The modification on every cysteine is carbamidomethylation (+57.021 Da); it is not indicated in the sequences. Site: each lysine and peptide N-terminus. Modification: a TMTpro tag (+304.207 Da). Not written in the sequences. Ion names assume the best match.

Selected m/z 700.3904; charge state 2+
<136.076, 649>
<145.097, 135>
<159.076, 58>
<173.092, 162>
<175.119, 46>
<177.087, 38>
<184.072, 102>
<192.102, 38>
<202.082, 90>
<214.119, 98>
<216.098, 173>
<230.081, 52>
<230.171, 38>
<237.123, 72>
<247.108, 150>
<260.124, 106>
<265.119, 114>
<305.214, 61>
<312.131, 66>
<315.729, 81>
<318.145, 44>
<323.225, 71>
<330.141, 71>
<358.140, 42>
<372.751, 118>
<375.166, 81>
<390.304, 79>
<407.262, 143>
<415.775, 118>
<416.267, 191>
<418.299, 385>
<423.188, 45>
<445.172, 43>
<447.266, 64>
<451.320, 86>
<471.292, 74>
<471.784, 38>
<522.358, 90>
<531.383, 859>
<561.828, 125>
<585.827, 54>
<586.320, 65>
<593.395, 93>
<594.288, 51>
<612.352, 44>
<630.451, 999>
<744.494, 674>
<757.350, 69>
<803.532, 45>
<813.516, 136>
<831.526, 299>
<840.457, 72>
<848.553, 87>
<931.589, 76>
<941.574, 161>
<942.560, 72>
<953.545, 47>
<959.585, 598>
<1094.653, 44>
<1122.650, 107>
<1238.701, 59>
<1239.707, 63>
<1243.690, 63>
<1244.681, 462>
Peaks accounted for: 177.09 y2; 418.30 b1; 531.38 b2; 630.45 b3; 744.49 b4; 831.53 b5; 959.59 b6; 1122.65 b7; 159.08 y2-H2O; 260.12 y3-H2O; 423.19 y4-H2O; 813.52 b5-H2O; 941.57 b6-H2O; 942.56 b6-NH3; 390.30 a1; 803.53 a5; 931.59 a6; 1094.65 a7; 145.10 internal TA-CO; 173.09 internal TA; 184.07 internal NS-H2O; 202.08 internal NS; 214.12 internal VN; 216.10 internal SQ; 237.12 internal YT-CO; 247.11 internal YT-H2O; 265.12 internal YT; 312.13 internal NSQ-H2O; 330.14 internal NSQ; 136.08 Y immonium; 305.21 tag ion
ID: ILVNSQYTAS - 99%
Modified residues: only the fixed ones | Molecular formula: C56[13C]7H103N13[15N]2O20 | Calculated monoisotopic mass: 1398.7679 Da | Precursor error: -1.2 ppm | Bonds covered: 8 of 9 | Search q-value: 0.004 | Species: Mus musculus | Specificity: one end was not made by the enzyme | Order taken from the database: A9-S10

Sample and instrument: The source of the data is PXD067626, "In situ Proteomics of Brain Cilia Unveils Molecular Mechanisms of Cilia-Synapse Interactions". The specimen is from Mus musculus. The sample: extract: streptavidin-enriched biotinylated proteins; fraction: fraction 7. Protein cleavage by trypsin. Fragmentation by HCD.